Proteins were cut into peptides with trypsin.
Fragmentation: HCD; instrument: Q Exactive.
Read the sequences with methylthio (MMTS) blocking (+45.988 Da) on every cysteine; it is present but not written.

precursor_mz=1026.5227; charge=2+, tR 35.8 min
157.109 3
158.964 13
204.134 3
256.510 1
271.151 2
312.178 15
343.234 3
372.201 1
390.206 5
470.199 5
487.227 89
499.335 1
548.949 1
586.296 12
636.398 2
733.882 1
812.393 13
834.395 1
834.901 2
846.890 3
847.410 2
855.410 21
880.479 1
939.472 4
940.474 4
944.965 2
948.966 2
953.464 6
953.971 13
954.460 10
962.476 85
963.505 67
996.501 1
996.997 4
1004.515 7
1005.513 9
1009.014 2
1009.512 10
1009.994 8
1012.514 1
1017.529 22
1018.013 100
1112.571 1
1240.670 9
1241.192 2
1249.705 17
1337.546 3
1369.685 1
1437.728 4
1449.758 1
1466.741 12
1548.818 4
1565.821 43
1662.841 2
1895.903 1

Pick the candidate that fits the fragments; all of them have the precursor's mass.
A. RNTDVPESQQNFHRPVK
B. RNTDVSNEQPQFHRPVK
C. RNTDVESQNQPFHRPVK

Best fit: A
Ion matches (b and y): 16 for A, 13 for B and 13 for C.

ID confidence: very high
Fragment matches: 271.151 (b2) | 343.234 (y3) | 372.201 (b3) | 470.199 (b4-NH3) | 487.227 (b4) | 499.335 (y4) | 586.296 (b5) | 636.398 (y5) | 733.882 (y12++) | 812.393 (b7) | 846.890 (b14-NH3++) | 855.410 (b14++) | 880.479 (y7-NH3) | 939.472 (y16-H2O++) | 944.965 (b16-NH3++) | 953.464 (b16++) | 953.971 (b16++ M+1) | 1017.529 (precursor-H2O++) | 1018.013 (precursor-NH3++) | 1240.670 (y10) | 1369.685 (y11) | 1466.741 (y12) | 1548.818 (y13-NH3) | 1565.821 (y13) | 1662.841 (y14-H2O) | 1895.903 (y16)